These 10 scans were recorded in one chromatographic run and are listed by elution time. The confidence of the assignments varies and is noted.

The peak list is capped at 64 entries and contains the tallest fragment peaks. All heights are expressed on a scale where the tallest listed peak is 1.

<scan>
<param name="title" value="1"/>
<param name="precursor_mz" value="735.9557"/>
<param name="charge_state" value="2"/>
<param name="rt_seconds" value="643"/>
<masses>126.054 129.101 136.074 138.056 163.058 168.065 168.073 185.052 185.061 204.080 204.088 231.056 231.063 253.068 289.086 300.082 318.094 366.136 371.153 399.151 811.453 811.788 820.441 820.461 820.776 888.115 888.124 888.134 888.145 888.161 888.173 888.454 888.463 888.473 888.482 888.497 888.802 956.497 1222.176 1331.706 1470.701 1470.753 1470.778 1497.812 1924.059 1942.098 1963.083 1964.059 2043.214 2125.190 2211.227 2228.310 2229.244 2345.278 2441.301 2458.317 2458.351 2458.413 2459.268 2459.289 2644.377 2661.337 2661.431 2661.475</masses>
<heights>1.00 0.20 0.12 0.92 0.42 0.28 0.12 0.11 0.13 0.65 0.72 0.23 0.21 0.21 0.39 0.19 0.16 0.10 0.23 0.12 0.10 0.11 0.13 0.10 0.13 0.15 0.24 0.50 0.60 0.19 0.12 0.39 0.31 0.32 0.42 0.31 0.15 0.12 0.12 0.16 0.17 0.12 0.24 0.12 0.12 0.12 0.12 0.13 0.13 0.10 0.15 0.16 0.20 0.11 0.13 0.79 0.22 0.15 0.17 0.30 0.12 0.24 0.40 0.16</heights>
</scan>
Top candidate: unknown

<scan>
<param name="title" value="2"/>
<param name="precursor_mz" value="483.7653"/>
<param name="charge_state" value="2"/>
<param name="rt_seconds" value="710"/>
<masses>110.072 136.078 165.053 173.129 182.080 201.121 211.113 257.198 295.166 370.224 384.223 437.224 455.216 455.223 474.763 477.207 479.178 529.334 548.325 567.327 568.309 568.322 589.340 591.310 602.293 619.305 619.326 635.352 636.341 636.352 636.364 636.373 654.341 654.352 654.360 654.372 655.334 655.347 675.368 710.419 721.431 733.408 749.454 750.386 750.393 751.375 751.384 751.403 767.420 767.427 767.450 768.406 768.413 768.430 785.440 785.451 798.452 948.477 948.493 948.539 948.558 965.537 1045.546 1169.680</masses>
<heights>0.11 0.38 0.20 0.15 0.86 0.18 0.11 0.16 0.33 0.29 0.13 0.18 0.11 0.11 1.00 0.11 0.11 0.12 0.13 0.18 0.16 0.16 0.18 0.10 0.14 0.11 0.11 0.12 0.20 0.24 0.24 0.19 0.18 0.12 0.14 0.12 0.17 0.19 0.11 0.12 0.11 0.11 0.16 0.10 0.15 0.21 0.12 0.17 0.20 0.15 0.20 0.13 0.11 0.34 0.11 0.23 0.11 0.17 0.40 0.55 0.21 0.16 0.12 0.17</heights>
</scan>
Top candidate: SLSLDRIY
Confidence in the match: low, 45%
Next best: QALKASSVY - very low, 5%; ERLTTAIY - very low, 5%
More than one peptide fits the precursor and some of the fragments.
What each peak is, assuming the first:
136.078  imm. Y
173.129  a2
182.080  y1
201.121  b2
295.166  y2
384.223  b7-H2O^2
474.763  prec-H2O^2
654.360  b6-H2O
655.347  b6-NH3
767.450  b7-H2O
768.430  b7-NH3
785.451  b7

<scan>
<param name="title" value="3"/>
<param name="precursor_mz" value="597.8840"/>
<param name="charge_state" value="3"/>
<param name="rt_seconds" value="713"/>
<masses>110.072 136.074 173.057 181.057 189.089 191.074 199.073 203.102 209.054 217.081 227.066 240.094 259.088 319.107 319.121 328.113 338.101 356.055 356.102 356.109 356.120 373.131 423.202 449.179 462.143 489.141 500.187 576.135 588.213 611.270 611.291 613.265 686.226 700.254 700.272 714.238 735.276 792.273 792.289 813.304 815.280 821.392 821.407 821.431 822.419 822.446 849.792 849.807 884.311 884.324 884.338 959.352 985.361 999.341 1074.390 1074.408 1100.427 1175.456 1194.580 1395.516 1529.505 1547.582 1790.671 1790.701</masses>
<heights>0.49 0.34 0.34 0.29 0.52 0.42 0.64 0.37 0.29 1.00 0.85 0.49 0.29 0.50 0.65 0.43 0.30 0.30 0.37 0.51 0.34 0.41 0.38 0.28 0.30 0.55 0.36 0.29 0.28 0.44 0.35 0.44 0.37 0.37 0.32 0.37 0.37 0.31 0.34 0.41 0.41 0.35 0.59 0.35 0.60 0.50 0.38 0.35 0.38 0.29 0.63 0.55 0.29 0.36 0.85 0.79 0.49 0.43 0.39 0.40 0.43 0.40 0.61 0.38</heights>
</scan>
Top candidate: EDQEDSEGFEDSFEE
Confidence in the match: medium, 80%
Next best: nothing close
What each peak is:
217.081  a2
227.066  b2-H2O
259.088  y2-H2O
356.109  b3-NH3
373.131  b3
686.226  b6-H2O
815.280  b7-H2O
884.324  y7-H2O
959.352  y8
1175.456  y10
1529.505  y13-H2O
1547.582  y13

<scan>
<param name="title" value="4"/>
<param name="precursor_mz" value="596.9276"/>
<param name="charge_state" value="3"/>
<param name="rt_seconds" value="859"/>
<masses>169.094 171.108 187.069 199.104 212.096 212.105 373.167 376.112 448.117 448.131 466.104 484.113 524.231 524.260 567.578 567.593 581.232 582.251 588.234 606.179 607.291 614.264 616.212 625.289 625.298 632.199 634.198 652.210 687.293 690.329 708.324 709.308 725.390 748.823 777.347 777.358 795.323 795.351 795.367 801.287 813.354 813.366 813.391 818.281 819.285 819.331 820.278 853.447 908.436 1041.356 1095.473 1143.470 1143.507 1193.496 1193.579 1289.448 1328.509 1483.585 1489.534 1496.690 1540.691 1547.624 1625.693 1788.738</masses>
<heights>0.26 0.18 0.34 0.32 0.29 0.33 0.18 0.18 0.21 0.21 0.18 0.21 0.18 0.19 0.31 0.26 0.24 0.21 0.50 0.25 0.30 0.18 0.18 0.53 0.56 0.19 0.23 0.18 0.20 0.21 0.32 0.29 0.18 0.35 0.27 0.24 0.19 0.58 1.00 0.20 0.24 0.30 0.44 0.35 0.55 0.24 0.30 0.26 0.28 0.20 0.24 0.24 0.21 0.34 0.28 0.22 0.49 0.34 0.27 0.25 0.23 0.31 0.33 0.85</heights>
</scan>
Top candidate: unknown

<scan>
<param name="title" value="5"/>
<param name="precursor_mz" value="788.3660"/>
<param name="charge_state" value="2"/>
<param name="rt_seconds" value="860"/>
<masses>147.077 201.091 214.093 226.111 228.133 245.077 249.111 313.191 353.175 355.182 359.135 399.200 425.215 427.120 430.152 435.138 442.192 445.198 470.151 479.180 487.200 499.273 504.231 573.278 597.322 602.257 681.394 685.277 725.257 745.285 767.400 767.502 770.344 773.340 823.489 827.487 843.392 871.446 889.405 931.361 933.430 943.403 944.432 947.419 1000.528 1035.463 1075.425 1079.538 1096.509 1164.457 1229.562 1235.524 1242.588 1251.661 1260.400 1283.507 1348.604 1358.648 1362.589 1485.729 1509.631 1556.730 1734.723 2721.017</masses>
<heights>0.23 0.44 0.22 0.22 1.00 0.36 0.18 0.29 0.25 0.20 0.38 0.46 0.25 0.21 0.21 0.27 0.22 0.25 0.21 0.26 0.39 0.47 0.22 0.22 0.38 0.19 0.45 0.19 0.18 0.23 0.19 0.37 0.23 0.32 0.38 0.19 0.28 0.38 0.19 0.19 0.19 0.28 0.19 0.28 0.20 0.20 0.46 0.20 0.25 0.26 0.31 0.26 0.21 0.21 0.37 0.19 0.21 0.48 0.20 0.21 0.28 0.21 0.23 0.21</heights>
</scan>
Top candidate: GAVLASSGDLENDEQA
Confidence in the match: high, 99%
Next best: nothing close
Mods: none
Share of listed intensity explained: 24%
From protein: Ragulator complex protein LAMTOR4 (LAMTOR4, Q0VGL1)
Stretches of unproven order: G1-V3, S7-L10, N12-D13, Q15-A16
What each peak is:
201.091  y2-NH3
228.133  b3
499.273  b6
871.446  b10
1000.528  b11
1096.509  b12-H2O
1164.457  y11
1229.562  b13
1235.524  y12
1348.604  y13
1358.648  b14

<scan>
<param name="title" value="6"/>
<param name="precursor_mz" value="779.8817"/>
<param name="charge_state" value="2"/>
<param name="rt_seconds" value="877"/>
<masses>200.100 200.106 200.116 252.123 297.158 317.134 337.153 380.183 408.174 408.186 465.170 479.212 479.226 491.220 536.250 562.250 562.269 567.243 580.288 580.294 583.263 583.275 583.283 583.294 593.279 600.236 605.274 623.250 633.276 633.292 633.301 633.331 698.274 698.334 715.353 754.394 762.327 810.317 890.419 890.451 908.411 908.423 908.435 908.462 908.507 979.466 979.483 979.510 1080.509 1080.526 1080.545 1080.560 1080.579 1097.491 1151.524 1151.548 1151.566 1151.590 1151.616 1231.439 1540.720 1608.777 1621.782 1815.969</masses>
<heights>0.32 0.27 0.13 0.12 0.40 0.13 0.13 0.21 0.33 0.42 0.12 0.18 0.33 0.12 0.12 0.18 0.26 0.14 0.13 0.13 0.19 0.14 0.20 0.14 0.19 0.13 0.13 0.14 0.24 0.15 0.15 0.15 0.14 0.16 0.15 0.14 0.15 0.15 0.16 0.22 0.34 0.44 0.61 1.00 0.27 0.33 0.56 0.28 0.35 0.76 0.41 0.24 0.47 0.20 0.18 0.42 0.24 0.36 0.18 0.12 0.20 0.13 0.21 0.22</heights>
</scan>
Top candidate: [-17.0265]-QPAQATAPLDSGYEK
Confidence in the match: fairly high, 90%
Next best: nothing close
Mods: cyclisation to pyroglutamate on the N-terminus
Share of listed intensity explained: 28%
From protein: Interleukin-27 receptor subunit alpha (IL27RA, Q6UWB1)
Stretches of unproven order: Q1-Q4, P8-D10, S11-K15
What each peak is:
297.158  int(PAQ)
408.186  b4
479.212  y4-NH3
479.226  b5
562.269  b6-H2O
580.288  b6
583.275  y5
633.292  int(PLDSGY)
633.301  b7-H2O
715.353  y14-H2O^2
890.419  y8-H2O
908.435  y8
979.466  y9
1080.526  y10
1151.566  y11

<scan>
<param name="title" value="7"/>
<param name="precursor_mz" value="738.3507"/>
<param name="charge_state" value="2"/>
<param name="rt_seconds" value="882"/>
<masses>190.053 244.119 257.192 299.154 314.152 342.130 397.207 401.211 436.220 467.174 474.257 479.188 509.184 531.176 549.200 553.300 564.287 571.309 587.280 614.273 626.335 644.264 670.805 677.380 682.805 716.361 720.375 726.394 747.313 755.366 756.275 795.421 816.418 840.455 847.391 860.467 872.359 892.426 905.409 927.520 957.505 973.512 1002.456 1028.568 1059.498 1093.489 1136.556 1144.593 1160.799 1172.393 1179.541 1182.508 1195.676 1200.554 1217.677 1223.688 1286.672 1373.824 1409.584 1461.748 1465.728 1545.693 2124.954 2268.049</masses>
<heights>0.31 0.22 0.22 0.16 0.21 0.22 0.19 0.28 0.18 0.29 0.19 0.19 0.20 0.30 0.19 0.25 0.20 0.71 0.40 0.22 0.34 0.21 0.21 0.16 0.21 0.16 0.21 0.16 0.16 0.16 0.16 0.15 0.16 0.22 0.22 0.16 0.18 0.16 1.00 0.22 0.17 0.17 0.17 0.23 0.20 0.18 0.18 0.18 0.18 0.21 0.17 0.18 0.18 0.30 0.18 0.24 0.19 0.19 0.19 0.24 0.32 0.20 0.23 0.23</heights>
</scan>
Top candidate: [+42.0106]-M[+15.9949]EETIKDPPTSAV
Confidence in the match: high, 99%
Next best: nothing close
Mods: acetylation on the N-terminus and oxidation on M1
Share of listed intensity explained: 33%
From protein: Calcium-binding and coiled-coil domain-containing protein 2 (CALCOCO2, Q13137)
Stretches of unproven order: I5-D7, P9-T10, S11-V13
What each peak is:
190.053  b1
474.257  y5
531.176  b4-H2O
549.200  b4
553.300  y6-H2O
571.309  y6
644.264  b5-H2O
670.805  b12-H2O^2
905.409  b7
927.520  y9
1002.456  b8
1028.568  y10
1136.556  b10-CH4SO
1182.508  b10-H2O
1200.554  b10
1286.672  y12

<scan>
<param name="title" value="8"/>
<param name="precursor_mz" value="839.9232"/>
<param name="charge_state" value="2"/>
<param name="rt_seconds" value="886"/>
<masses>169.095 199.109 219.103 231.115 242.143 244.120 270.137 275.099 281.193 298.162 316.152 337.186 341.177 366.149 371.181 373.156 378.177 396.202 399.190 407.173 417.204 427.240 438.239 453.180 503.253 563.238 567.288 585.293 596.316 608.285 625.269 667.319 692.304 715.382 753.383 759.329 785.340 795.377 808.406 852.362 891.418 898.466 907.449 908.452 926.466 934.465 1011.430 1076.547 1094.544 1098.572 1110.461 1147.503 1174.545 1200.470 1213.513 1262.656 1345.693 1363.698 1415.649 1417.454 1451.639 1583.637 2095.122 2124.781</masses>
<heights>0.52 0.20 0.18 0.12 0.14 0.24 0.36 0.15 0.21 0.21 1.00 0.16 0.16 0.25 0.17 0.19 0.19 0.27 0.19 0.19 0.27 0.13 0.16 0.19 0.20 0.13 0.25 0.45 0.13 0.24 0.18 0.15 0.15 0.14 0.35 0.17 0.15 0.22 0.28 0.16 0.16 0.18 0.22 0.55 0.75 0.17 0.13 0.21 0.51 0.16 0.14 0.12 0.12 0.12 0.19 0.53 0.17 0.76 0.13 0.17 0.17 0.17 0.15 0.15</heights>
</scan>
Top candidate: TPNPNTTSLPAPATPAE
Confidence in the match: fairly high, 90%
Next best: nothing close
Mods: none
Share of listed intensity explained: 51%
From protein: NEDD4-like E3 ubiquitin-protein ligase WWP2 (WWP2, O00308)
Stretches of unproven order: T1-P2, N3-L9, P10-A11, P12-A13, A16-E17
What each peak is:
169.095  int(PA)
199.109  b2
219.103  y2
316.152  y3
337.186  int(PAPA)
399.190  y4-H2O
417.204  y4
438.239  int(PAPAT)
567.288  y6-H2O
585.293  y6
608.285  b6-NH3
753.383  y8
795.377  b8-H2O
898.466  a9
908.452  b9-H2O
926.466  b9
1076.547  b11-H2O
1094.544  b11
1262.656  b13
1345.693  b14-H2O
1363.698  b14

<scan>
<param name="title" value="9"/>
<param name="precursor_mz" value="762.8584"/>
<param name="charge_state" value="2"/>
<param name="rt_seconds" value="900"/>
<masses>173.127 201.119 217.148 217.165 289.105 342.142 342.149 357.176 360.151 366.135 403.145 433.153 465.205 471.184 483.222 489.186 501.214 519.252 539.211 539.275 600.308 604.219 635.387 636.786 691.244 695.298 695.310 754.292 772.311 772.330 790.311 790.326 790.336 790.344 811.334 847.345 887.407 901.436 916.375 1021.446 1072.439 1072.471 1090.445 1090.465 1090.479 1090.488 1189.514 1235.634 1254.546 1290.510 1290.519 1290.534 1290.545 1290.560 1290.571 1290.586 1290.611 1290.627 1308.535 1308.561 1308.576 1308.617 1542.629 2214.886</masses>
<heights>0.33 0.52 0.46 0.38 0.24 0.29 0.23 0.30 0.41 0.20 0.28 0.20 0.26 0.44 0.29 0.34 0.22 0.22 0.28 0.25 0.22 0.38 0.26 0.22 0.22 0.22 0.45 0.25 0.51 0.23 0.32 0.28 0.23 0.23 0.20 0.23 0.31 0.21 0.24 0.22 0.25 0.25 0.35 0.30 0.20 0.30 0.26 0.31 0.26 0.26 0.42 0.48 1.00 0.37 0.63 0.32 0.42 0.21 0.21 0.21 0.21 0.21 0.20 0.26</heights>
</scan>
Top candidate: SGGSAEDSVGSSSVTVV
Confidence in the match: high, 99%
Next best: nothing close
Mods: none
Share of listed intensity explained: 33%
From protein: Protein tyrosine phosphatase receptor type C-associated protein (PTPRCAP, Q14761)
Stretches of unproven order: S1-S4, S13-T15
What each peak is:
217.148  y2
289.105  b4
342.142  b5-H2O
360.151  b5
403.145  int(SAED)
471.184  b6-H2O
489.186  b6
604.219  b7
691.244  b8
772.311  b9-H2O
790.326  b9
847.345  b10
916.375  b11-H2O
1021.446  b12
1090.445  b13-H2O
1189.514  b14-H2O
1290.545  b15-H2O
1308.561  b15

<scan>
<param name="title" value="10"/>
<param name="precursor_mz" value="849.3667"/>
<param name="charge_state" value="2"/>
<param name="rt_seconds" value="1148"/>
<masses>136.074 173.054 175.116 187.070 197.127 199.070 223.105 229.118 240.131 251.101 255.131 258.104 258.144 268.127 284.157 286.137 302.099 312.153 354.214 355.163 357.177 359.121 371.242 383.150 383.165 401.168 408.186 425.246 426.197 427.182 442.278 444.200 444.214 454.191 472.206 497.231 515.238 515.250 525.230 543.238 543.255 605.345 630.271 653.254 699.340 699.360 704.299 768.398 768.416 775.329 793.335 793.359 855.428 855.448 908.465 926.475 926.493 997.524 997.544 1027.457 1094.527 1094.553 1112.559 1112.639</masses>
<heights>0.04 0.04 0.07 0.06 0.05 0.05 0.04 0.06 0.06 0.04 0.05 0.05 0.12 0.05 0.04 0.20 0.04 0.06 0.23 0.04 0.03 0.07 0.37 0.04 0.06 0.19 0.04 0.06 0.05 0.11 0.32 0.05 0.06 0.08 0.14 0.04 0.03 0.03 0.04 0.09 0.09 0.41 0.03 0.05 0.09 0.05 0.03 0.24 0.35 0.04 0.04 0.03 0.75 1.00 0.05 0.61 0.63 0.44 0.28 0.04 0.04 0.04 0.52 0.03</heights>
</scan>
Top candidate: not identified

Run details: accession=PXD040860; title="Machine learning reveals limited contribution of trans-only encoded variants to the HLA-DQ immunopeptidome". organism=Homo sapiens. Recorded for this sample: run type: fraction series; strain: IHW09060; material: HLA-homozygous B lymphoblastoid cells; medium: RPMI with 15% fetal bovine serum and sodium pyruvate; extract: HLA-DQ-bound peptides (SPVL3 antibody affinity eluate); fraction: RP-HPLC fraction 18. A protease was not used on the sample before the peptides were measured. Acquisition instrument: TripleTOF 5600.